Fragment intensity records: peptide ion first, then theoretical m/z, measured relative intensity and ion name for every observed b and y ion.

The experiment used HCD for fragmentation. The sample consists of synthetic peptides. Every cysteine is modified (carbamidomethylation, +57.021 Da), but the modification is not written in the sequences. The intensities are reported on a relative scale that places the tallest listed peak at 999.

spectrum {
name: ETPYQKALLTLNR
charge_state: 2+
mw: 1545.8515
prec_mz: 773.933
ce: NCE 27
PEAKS
175.119; 40 = y1
231.098; 32 = b2
289.162; 28 = y2
402.246; 30 = y3
503.294; 79 = y4
528.830; 31 = y9++
610.362; 25 = y10++
616.378; 107 = y5
619.272; 30 = b5
658.888; 999 = y11++
709.412; 161 = y12++
729.462; 98 = y6
800.499; 241 = y7
818.404; 31 = b7
928.594; 192 = y8
931.488; 28 = b8
1056.652; 93 = y9
1219.716; 30 = y10
1316.769; 82 = y11
}

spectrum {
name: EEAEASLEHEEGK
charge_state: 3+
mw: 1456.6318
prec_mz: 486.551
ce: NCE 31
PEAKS
147.113; 270 = y1
204.134; 199 = y2
259.092; 86 = b2
300.143; 46 = y5++
333.177; 62 = y3
421.206; 169 = y7++
462.219; 107 = y4
464.722; 472 = y8++
500.241; 999 = y9++
564.762; 267 = y10++
599.278; 226 = y5
600.281; 458 = y11++
728.321; 240 = y6
841.405; 123 = y7
928.437; 126 = y8
999.474; 99 = y9
}

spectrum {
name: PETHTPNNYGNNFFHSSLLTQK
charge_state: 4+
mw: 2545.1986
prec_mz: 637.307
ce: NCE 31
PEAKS
147.113; 332 = y1
227.103; 88 = b2
275.171; 82 = y2
283.632; 75 = b5++
376.219; 273 = y3
389.180; 288 = b7++
446.201; 306 = b8++
457.259; 210 = y8++
465.209; 194 = b4
489.303; 81 = y4
527.733; 72 = b9++
530.793; 299 = y9++
566.257; 361 = b5
604.327; 65 = y10++
660.990; 104 = y17+++
689.419; 67 = y6
718.370; 82 = y12++
746.881; 999 = y13++
776.451; 415 = y7
828.412; 376 = y14++
885.434; 76 = y15++
891.396; 305 = b8
913.510; 463 = y8
942.455; 86 = y16++
990.982; 96 = y17++
1029.459; 63 = b18++
1060.579; 340 = y9
}

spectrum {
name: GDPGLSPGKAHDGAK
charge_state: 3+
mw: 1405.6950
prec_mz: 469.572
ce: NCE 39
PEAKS
147.113; 424 = y1
173.056; 272 = b2
218.150; 82 = y2
264.132; 97 = y5++
270.108; 50 = b3
275.171; 523 = y3
299.651; 42 = y6++
327.130; 23 = b4
363.698; 75 = y7++
390.198; 277 = y4
392.209; 158 = y8++
440.214; 16 = b5
440.730; 999 = b10++
440.735; 999 = y9++
484.251; 513 = y10++
527.257; 411 = y5
540.793; 26 = y11++
569.304; 271 = y12++
598.294; 539 = y6
617.831; 41 = y13++
726.389; 149 = y7
783.411; 418 = y8
880.452; 648 = b10
880.464; 648 = y9
967.496; 189 = y10
1080.580; 17 = y11
1137.601; 32 = y12
}

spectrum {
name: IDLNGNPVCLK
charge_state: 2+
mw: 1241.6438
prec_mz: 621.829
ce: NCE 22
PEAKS
147.113; 144 = y1
229.118; 456 = b2
260.197; 129 = y2
342.202; 210 = b3
420.228; 245 = y3
456.245; 199 = b4
507.774; 791 = y9++
513.267; 66 = b5
565.287; 113 = y10++
616.349; 999 = y5
627.310; 246 = b6
730.392; 201 = y6
787.413; 670 = y7
823.431; 66 = b8
901.456; 771 = y8
983.461; 55 = b9
1014.540; 348 = y9
1096.546; 93 = b10
1129.567; 270 = y10
}

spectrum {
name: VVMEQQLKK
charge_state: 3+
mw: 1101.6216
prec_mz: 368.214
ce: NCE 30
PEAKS
147.113; 480 = y1
199.144; 291 = b2
275.208; 379 = y2
322.708; 13 = y5++
387.229; 121 = y6++
388.292; 241 = y3
452.750; 583 = y7++
502.284; 131 = y8++
516.350; 191 = y4
644.409; 446 = y5
773.452; 999 = y6
904.492; 280 = y7
}